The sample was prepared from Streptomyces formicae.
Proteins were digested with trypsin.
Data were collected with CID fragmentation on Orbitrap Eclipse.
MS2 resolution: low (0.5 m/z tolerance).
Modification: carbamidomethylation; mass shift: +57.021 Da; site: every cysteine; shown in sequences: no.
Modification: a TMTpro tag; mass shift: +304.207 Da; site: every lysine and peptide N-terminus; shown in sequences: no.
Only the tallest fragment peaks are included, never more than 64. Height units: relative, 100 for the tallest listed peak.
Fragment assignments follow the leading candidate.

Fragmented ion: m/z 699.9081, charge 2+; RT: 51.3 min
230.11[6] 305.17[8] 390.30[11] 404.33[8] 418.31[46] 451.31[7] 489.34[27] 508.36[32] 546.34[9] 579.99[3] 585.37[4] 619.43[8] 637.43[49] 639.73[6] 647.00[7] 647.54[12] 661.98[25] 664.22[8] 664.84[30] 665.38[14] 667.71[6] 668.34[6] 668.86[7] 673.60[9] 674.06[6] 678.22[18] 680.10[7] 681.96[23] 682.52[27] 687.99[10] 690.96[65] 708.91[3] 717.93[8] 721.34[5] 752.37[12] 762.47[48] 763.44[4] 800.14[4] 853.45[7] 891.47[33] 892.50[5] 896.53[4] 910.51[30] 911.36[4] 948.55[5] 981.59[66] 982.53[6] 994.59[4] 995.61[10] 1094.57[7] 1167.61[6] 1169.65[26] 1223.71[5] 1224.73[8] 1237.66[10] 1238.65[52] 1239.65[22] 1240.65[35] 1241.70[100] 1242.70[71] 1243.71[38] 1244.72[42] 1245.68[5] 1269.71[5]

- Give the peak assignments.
  - 451.31: y1
- 508.36: y2
- 637.43: y3
- 752.37: y4
- 853.45: y5
- 910.51: y6
- 981.59: y7
- 418.31: b1
- 489.34: b2
- 546.34: b3
- 647.54: b4
- 762.47: b5
- 891.47: b6
- 948.55: b7
- 390.30: a1
- 619.43: y3-H2O or a4
- 690.96: precursor-H2O^2
- 763.44: b5+i
- 911.36: y6+i
- 982.53: y7+i

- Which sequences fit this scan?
  LAGTDEGK
Confidence in the match: 99%
Lower-ranked matches: n/a

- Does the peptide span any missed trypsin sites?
  No.